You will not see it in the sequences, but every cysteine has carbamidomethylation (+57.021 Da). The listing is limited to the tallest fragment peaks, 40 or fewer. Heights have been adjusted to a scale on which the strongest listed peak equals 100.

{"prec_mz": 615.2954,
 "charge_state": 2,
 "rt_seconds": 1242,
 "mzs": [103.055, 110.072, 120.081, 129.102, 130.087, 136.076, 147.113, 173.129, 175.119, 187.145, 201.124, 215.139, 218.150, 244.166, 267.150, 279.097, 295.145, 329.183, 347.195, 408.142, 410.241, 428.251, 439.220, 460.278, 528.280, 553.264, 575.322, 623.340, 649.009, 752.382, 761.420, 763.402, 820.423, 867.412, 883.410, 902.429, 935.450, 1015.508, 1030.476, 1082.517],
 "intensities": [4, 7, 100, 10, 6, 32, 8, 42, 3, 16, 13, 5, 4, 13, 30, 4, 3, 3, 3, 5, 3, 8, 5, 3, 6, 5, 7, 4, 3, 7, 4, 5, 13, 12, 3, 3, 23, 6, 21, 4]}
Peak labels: 147.113 -> y1, 439.220 -> y3, 553.264 -> y4, 763.402 -> y6, 820.423 -> y7, 935.450 -> y8, 1082.517 -> y9, 295.145 -> b2, 129.102 -> y1-H2O, 130.087 -> y1-NH3, 267.150 -> a2, 120.081 -> imm(F), 136.076 -> imm(Y)
Match: FFDGPLNYEK, very high, 99%
Formula: C59H80N12O17 | Precursor error: -0.2 ppm | Explained intensity: 54% | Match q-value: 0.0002 | Protein's organism: Plasmodium falciparum | Neutral mass: 1228.576 Da

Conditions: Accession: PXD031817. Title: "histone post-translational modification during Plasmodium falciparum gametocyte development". The sample under study is from Plasmodium falciparum 3D7. Saponin-released gametocytes lysed in Triton buffer; histones acid-extracted (0.25 M HCl), TCA-precipitated, separated by SDS-PAGE, three gel slices digested with trypsin, chymotrypsin or elastase; NanoAcquity nanoLC coupled to Q Exactive Plus Orbitrap MS/MS. Sample conditions: strain: 3D7; material: gametocytes; extract: acid-extracted histones, in-gel digest. Proteolysis was carried out with trypsin. The instrument used was Q Exactive Plus.